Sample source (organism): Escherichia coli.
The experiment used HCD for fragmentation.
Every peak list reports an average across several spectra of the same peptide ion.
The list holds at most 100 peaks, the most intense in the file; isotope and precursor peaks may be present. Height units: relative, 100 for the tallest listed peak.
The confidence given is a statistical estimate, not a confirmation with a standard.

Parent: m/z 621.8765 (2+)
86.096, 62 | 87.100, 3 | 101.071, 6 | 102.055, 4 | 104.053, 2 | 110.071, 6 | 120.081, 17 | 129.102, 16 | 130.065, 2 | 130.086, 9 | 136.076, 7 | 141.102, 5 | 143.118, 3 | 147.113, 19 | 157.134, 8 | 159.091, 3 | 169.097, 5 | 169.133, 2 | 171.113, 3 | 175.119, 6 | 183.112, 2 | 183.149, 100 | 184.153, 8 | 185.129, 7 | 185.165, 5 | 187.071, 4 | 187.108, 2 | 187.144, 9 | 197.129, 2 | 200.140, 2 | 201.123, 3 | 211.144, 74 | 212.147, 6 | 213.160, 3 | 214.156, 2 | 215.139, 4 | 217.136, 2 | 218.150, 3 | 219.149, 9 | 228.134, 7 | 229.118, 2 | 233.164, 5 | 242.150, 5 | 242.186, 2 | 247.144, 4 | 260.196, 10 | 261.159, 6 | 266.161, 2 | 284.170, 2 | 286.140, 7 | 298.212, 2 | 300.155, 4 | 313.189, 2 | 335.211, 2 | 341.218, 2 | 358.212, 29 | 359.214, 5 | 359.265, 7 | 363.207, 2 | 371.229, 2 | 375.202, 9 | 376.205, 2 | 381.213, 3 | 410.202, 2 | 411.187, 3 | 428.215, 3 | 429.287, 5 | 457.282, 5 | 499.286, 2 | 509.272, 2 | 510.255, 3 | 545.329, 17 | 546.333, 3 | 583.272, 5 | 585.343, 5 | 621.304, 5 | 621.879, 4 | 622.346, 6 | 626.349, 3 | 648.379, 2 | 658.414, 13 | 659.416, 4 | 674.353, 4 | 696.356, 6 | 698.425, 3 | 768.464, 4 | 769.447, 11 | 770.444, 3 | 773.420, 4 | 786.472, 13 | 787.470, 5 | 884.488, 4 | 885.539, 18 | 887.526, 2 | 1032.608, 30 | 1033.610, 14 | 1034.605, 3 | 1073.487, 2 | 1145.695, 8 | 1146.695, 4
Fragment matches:
* 147.113 = y_1
* 260.196 = y_2
* 359.265 = y_3
* 545.329 = y_5
* 658.414 = y_6
* 786.472 = y_7
* 885.539 = y_8
* 1032.608 = y_9
* 1145.695 = y_10
* 211.144 = b_2
* 358.212 = b_3
* 457.282 = b_4
* 585.343 = b_5
* 698.425 = b_6
* 884.488 = b_8
* 129.102 = y_1-18
* 130.086 = y_1-17
* 242.186 = y_2-18
* 768.464 = y_7-18
* 769.447 = y_7-17
* 183.149 = a_2
* 429.287 = a_4
* 621.879 = prec^2
* 143.118 = internal IG-28
* 171.113 = internal IG
* 185.165 = internal VI-28
* 187.071 = internal GE
* 200.140 = internal VQ-28
* 201.123 = internal EV-28
* 213.160 = internal VI
* 214.156 = internal QI-28
* 219.149 = internal FV-28
* 228.134 = internal VQ
* 229.118 = internal EV
* 233.164 = internal LF-28
* 242.150 = internal QI
* 247.144 = internal FV
* 261.159 = internal LF
* 286.140 = internal GEV
* 300.155 = internal IGE
* 341.218 = internal VQI
* 375.202 = internal FVQ
* 428.215 = internal QIGE
* 86.096 = immonium L/I
* 101.071 = immonium Q
* 102.055 = immonium E
* 120.081 = immonium F
* 87.100 = immonium L/I 13C
* 184.153 = a_2 13C
* 212.147 = b_2 13C
* 359.214 = b_3 13C
* 376.205 = internal FVQ 13C
* 546.333 = y_5 13C
* 659.416 = y_6 13C
* 770.444 = y_7-17 13C
* 787.470 = y_7 13C
* 1033.610 = y_9 13C
* 1034.605 = y_9 13C2
* 1146.695 = y_10 13C
Shortlist:
#1 PLFVQIGEVIK [high, 99%]
Modifications: none; Elemental formula: C60H99N13O15; Calculated mass: 1241.7384 Da; Backbone bonds with an ion: 9 of 10; Source protein: Elongation factor P (efp, P0A6N4); Residues: 165-175